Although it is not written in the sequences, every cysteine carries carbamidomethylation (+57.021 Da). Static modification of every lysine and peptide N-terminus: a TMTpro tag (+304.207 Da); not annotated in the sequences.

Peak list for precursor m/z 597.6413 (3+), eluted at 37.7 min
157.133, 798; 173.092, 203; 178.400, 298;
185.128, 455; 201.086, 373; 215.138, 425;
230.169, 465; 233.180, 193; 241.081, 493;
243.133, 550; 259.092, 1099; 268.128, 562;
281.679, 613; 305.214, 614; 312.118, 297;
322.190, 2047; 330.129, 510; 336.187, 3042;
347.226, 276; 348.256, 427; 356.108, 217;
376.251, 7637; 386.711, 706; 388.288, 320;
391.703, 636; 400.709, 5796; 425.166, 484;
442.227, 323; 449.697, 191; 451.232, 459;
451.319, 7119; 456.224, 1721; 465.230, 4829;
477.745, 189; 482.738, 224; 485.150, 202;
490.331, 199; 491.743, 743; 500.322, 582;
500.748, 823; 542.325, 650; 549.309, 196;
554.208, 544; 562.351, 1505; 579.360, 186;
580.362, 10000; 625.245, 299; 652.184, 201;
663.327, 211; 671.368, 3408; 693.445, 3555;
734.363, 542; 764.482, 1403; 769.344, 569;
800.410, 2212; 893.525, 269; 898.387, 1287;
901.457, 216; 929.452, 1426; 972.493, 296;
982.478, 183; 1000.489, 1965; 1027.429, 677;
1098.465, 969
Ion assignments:
m/z 451.32: y1 +K
m/z 580.36: y2 +E
m/z 693.45: y3 +L
m/z 347.23: y3(2+)
m/z 764.48: y4 +A
m/z 893.53: y5 +E
m/z 376.25: b1 +A
m/z 769.34: b4 +PS[+79.9663]E
m/z 898.39: b5 +E
m/z 1027.43: b6 +E
m/z 1098.47: b7 +A
m/z 562.35: y2-H2O
m/z 281.68: y2-H2O(2+)
m/z 542.33: b3-H3PO4
m/z 671.37: b4-H3PO4
m/z 800.41: b5-H3PO4
m/z 929.45: b6-H3PO4
m/z 1000.49: b7-H3PO4
m/z 348.26: a1
m/z 157.13: AL-CO internal
m/z 173.09: EA-CO internal
m/z 185.13: AL internal
m/z 201.09: EA internal
m/z 215.14: LE-CO internal
m/z 241.08: EE-H2O internal
m/z 243.13: LE internal
m/z 259.09: EE internal
m/z 312.12: EEA-H2O internal
m/z 330.13: EEA internal
m/z 652.18: PS[+79.9663]EEE internal
m/z 305.21: whole tag
Peptide: APS[+79.9663]EEEALEK
P(correct): 99%
Monoisotopic mass: 1789.8996 Da; Share of listed intensity explained: 65%; Cleavages seen: 7 of 9; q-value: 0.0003; Source protein: Probable ATP-dependent RNA helicase DHX34 (DHX34, Q14147); Location: 18-27; Organism: Homo sapiens; Observed mass: 1789.902 Da

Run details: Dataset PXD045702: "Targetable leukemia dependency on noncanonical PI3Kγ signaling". Material from Homo sapiens was analysed. Conditions of this sample: extract: phosphopeptide enrichment (Fe-NTA). Digestion protease: trypsin. These are HCD spectra acquired on Orbitrap Fusion Lumos.